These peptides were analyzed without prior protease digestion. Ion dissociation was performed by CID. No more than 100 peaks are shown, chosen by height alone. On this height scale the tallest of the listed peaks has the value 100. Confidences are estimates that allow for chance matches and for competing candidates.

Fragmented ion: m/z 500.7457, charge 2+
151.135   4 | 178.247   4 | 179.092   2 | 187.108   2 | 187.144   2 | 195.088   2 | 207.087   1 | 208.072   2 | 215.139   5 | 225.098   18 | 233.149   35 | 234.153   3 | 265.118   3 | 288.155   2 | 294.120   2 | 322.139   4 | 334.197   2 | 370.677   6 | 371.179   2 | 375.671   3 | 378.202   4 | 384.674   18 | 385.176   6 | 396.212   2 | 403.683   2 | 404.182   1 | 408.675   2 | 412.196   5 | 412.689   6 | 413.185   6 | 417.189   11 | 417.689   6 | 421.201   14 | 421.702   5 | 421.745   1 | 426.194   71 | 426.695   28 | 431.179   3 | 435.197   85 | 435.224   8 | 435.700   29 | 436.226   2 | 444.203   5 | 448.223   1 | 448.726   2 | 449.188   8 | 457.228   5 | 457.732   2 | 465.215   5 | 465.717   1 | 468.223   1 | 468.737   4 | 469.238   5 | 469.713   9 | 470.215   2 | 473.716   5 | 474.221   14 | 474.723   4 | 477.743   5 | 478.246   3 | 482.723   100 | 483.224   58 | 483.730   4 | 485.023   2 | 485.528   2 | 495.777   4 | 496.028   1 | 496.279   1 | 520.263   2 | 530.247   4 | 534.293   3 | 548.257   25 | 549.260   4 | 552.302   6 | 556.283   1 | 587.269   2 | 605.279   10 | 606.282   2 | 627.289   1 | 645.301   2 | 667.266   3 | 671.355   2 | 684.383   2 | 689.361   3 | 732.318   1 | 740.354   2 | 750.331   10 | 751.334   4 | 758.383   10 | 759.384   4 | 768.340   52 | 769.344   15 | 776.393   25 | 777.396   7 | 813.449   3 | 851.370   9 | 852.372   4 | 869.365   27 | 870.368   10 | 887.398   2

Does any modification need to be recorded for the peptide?
No.

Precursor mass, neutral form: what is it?
999.477 Da. Working: subtract the proton mass 1.00728 from the m/z, then multiply by 2.

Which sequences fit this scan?
SHSHVGYTL
ID confidence: near certain
Not ruled out: none found

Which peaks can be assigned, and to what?
y2 (233.15), y3 (396.21), y5 (552.30), y6 (689.36), y7 (776.39), y8^2 (457.23), b2 (225.10), b4 (449.19), b5 (548.26), b6 (605.28), b7 (768.34), b7^2 (384.67), b8^2 (435.20), y2-18 (215.14), y3-18 (378.20), y4-18 (435.22), y5-18 (534.29), y6-18 (671.36), y7-18 (758.38), y8-18^2 (448.22), b2-18 (207.09), b3-18 (294.12), b4-18 (431.18), b5-18 (530.25), b6-18 (587.27), b7-18 (750.33), b7-18^2 (375.67), b8-18^2 (426.19), a5 (520.26), internal YT (265.12), internal GYT (322.14), y2 iso1 (234.15), b7^2 iso1 (385.18), b8-18^2 iso1 (426.70), b8^2 iso1 (435.70), y4-18 iso1 (436.23), y8-18^2 iso1 (448.73), y8^2 iso1 (457.73), b5 iso1 (549.26), b6 iso1 (606.28), b7-18 iso1 (751.33), y7-18 iso1 (759.38), b7 iso1 (769.34), y7 iso1 (777.40)

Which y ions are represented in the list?
y2, y3, y5, y6, y7 and y8.

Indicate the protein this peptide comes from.
Hematopoietic SH2 domain-containing protein (HSH2D, Q96JZ2), residues 61 to 69.